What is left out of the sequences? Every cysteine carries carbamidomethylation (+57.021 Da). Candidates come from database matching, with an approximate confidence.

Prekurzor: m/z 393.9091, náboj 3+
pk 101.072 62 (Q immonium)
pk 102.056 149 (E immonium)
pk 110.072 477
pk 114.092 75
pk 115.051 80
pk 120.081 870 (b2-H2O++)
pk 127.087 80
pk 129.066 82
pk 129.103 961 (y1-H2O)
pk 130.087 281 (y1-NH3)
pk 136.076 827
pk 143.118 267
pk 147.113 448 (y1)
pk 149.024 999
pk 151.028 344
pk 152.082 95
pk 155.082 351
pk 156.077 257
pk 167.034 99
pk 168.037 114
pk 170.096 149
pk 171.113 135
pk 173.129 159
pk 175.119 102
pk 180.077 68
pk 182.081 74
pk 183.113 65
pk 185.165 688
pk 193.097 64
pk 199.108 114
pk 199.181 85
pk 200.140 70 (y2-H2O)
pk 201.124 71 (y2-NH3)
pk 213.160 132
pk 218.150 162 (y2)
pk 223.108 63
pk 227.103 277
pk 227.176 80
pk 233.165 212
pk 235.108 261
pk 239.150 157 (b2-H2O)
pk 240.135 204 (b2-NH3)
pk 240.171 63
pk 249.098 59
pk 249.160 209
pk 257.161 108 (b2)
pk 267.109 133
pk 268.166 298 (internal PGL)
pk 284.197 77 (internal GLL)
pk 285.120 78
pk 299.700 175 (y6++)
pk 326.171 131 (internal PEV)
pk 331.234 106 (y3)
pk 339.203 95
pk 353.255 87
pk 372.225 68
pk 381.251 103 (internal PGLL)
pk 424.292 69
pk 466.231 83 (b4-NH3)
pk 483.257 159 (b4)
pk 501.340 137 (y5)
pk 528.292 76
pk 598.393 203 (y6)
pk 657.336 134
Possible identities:
- KQPEVPGLLAK (high)
Modified residues: none
Monoisotopic mass: 1178.7023 Da
Bonds covered: 7 of 10
Source protein: Niban apoptosis regulator 1 (NIBAN1, A0A9L0THA7)
Residues: 626-636
Measured neutral mass: 1178.705 Da

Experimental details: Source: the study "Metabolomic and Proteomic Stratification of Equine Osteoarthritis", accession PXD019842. Species sampled: Equus caballus. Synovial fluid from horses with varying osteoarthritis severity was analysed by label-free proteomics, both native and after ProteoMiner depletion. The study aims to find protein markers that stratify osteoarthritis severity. Conditions of this sample: material: synovial fluid; extract: ProteoMiner depleted. Digestion of the proteins employed trypsin. Recorded on Q Exactive.